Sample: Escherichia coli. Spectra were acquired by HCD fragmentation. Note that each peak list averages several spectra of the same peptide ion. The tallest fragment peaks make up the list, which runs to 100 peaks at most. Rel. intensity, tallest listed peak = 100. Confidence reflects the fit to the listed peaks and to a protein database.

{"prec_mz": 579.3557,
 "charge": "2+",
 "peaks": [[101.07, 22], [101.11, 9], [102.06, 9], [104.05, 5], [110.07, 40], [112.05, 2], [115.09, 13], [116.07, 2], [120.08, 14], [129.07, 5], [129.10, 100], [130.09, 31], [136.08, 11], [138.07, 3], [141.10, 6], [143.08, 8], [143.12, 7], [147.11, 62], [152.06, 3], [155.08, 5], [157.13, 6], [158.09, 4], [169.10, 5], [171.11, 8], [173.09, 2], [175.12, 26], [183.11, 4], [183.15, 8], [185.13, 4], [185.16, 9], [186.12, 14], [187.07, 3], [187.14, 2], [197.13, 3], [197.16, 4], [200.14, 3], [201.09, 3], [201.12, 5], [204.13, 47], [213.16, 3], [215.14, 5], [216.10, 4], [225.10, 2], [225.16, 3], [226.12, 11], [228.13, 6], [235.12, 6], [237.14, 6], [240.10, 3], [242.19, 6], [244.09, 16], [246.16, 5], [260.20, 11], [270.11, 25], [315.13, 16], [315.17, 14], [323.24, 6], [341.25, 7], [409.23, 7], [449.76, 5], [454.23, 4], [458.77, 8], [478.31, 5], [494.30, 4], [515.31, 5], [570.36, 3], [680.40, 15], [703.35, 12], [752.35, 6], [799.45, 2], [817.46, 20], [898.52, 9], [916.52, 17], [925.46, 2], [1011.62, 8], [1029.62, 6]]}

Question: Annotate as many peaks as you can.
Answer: 147.11 [y1 +K]; 260.20 [y2 +L]; 494.30 [y4 +SF]; 680.40 [y6 +SV]; 817.46 [y7 +H]; 409.23 [y7^2+]; 916.52 [y8 +V]; 458.77 [y8^2+]; 515.31 [y9^2+ +L]; 242.19 [b2 +KL]; 341.25 [b3 +V]; 478.31 [b4 +H]; 898.52 [b8]; 449.76 [b8^2+]; 129.10 [y1-18]; 130.09 [y1-17]; 799.45 [y7-18]; 225.16 [b2-17]; 323.24 [b3-18]; 101.11 [a1]; 570.36 [p-18^2+]; 110.07 [Imm-H]; 120.08 [Imm-F]

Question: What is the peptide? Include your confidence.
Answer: KLVHSVSFLK
Match confidence: 99%

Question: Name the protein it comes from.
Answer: Sodium/glutamate symporter (gltS, P0AER8), residues 22 to 31.

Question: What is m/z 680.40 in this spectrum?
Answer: Assignment for m/z 680.40: y6, i.e. the last 6 residues (SVSFLK), charge 1+.

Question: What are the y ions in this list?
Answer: y1, y2, y4, y6, y7, y8 and y9.